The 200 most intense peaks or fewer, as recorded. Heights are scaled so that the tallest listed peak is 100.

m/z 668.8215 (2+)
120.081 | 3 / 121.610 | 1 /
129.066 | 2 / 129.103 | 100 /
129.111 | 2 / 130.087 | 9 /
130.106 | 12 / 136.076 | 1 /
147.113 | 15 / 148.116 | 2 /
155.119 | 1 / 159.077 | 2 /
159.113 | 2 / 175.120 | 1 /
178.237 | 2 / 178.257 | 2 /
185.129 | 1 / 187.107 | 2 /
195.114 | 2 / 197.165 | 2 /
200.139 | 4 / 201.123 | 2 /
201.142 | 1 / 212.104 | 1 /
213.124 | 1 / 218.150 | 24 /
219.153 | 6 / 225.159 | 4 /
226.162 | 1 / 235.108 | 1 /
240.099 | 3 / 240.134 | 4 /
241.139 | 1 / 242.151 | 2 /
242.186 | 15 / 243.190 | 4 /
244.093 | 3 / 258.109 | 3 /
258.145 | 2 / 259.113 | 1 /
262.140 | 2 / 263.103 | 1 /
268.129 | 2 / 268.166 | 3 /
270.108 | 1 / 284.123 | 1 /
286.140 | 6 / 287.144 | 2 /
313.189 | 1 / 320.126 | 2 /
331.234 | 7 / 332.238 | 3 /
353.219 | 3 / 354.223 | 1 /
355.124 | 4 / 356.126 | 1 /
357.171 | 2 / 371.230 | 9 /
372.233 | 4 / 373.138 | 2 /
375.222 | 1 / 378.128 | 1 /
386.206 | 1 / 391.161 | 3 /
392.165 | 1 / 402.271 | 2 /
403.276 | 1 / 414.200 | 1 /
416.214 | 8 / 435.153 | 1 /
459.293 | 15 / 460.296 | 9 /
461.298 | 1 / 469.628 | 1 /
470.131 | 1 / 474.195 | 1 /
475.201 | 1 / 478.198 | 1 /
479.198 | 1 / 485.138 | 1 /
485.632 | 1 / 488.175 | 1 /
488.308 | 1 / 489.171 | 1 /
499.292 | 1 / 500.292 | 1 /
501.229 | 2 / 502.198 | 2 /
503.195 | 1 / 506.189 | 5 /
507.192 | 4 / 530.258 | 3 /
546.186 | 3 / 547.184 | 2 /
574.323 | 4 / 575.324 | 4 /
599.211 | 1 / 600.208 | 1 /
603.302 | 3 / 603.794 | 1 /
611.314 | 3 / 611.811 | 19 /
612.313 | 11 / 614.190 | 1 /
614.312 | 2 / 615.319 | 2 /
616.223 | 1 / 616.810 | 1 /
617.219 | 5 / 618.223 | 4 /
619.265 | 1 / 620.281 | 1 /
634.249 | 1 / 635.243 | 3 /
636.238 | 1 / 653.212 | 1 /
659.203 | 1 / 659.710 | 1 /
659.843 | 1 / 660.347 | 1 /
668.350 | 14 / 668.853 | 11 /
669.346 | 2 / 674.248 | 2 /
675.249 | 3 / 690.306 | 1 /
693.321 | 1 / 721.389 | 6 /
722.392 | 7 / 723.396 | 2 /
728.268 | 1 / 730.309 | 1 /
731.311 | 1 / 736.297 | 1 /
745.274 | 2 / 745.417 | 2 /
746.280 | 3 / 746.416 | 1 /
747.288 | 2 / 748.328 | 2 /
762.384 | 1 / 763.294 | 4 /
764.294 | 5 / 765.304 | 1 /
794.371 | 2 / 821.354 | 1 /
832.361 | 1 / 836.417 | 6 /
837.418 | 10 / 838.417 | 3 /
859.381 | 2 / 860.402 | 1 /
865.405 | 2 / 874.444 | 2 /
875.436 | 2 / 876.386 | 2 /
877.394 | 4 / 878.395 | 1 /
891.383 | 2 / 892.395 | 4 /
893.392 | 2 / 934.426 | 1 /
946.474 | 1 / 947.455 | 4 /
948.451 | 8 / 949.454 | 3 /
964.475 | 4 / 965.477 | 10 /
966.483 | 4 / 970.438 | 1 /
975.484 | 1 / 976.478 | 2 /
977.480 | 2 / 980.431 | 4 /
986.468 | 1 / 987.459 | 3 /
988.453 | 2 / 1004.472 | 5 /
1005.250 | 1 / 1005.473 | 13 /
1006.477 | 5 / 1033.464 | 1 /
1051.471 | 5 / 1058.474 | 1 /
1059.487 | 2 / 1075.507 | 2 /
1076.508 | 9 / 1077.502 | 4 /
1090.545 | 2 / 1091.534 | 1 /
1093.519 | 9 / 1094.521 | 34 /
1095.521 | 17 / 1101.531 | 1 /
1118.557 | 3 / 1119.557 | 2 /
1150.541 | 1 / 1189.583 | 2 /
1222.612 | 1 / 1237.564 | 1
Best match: VSVADATYNPGDK
Confidence: 0.90
Alternatives: n/a
PTMs: none | Molecular formula: C57H89N15O22 | Monoisotopic mass: 1335.6307 Da | Protein's organism: Moorella thermoacetica | Neutral mass: 1335.628 Da | Order not fixed by the main ion series: P10-G11
Peak annotations:
147.113 → y1
262.140 → y2
416.214 → y4
530.258 → y5
693.321 → y6
794.371 → y7
865.405 → y8
980.431 → y9
1051.471 → y10
1150.541 → y11
1237.564 → y12
187.107 → b2
1075.507 → b11
129.103 → y1-H2O
130.087 → y1-NH3
1033.464 → y10-H2O
268.166 → b3-H2O
1058.474 → b11-NH3
159.113 → a2
136.076 → imm. Y
130.106 → y1-H2O isotope
148.116 → y1 isotope

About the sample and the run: This sample is of Moorella thermoacetica ATCC 39073 origin. The sample: strain: ATCC 39073. The peptides come from proteins digested with trypsin. Recorded with HCD fragmentation (instrument: Orbitrap Fusion Lumos).